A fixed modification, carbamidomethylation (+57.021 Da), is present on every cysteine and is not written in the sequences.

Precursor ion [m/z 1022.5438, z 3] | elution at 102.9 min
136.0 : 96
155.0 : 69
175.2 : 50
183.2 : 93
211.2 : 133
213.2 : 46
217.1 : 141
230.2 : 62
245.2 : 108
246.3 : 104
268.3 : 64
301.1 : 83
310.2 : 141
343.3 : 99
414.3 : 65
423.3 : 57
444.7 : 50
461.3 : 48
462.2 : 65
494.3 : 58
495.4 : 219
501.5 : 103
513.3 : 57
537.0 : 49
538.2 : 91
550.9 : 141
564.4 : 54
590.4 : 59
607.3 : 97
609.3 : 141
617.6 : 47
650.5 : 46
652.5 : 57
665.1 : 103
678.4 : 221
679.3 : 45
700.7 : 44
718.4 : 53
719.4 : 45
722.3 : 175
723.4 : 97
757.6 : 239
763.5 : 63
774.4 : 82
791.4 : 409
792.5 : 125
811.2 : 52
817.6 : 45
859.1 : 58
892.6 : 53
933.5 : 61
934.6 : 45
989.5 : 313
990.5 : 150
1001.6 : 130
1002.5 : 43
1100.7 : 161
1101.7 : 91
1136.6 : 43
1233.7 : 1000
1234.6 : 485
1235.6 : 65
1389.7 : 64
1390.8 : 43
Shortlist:
  LANQHNIPLVIDNAYGVPFPGIIFSEAR	high
Monoisotopic mass: 3064.6134 Da
Intensity explained: 70%
Residues the ladder does not order: L1-H5, N13-A14, G16-V17, G21-I22, S25-A27
Fragment matches: immonium Y 136.0, y1 175.2, b8(2+) 444.7, y4 462.2, y9(2+) 495.4, b9(2+) 501.5, b10(2+) 550.9, b5 564.4, b11(2+) 607.3, y5 609.3, b12(2+) 665.1, b6 678.4, b6 iso1 679.3, y6 722.3, y6 iso1 723.4, b14(2+) 757.6, a7 763.5, b7-NH3 774.4, b7 791.4, b7 iso1 792.5, y7-H2O 817.6, y8 892.6, y9 989.5, y9 iso1 990.5, b9 1001.6, b9 iso1 1002.5, b10 1100.7, b10 iso1 1101.7, y10 1136.6, y11 1233.7, y11 iso1 1234.6, y13 1389.7, y13 iso1 1390.8

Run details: The sample: organism: Salmonella enterica serovar Typhimurium; material: cells; medium: M9CA medium with glucose. Protein cleavage by trypsin. Spectra were acquired on Orbitrap Fusion Lumos. Fragment masses are of low resolution, good to about 0.5 m/z.